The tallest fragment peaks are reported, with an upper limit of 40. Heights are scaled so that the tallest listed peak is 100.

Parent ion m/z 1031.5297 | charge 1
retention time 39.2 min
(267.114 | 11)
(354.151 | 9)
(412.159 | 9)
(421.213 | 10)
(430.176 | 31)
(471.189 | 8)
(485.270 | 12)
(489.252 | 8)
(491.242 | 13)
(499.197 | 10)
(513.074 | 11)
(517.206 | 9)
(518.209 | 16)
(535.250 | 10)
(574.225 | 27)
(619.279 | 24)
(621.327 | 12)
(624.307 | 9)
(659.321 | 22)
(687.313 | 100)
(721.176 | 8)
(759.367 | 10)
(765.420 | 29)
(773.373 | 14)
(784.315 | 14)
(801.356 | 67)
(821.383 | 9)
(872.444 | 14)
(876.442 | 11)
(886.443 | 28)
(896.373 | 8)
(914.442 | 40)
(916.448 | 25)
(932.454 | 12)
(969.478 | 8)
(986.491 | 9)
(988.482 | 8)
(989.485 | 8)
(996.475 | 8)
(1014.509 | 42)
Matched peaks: 765.420 y7, 267.114 b2 +HE, 430.176 b3 +Y, 517.206 b4 +S, 574.225 b5 +G, 687.313 b6 +L, 801.356 b7 +N, 914.442 b8 +I, 876.442 y8-H2O, 499.197 b4-H2O, 659.321 a6, 773.373 a7, 886.443 a8, 421.213 int YSGL
Possible peptides:
1. HEYSGLNIV - secure, 99%
Modifications: none; Mass error: +13.6 ppm; Share of listed intensity explained: 56%; Bond coverage: 7 of 8; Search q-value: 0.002; Residues whose order the peaks leave open: H1-E2

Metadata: The sample originates from Homo sapiens. Experimental condition: material: pancreatic islets; clinical group: non-diabetic donor; treatment: none (untreated); extract: HLA class I-bound peptides (W6/32 immunoprecipitation). Enzyme: none (no digestion step). For these measurements the instrument was timsTOF SCP.